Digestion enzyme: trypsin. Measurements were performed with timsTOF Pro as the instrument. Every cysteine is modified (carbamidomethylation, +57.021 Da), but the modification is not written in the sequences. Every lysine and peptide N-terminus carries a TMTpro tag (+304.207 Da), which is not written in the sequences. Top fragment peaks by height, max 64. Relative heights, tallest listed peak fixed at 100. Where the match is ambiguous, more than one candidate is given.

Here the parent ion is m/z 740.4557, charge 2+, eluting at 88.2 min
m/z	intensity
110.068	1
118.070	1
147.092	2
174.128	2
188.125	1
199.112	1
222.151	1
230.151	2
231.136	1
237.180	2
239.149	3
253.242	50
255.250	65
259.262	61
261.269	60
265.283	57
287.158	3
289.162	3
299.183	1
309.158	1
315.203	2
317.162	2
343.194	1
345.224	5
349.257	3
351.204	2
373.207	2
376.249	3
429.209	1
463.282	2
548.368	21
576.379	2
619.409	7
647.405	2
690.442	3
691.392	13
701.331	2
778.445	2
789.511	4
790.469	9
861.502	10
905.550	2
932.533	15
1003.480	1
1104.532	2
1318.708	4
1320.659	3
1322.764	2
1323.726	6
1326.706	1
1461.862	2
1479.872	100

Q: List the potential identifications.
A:
1. ASLDVAAPK | high

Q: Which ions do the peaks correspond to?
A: 376.249 b1, 463.282 b2, 548.368 y2, 619.409 y3, 690.442 y4, 691.392 b4, 789.511 y5, 790.469 b5, 861.502 b6, 932.533 b7

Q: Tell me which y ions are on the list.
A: y2, y3, y4 and y5.

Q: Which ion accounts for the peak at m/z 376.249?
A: The annotation at m/z 376.249 is b1, which stands for the first residue (A), charge 1+.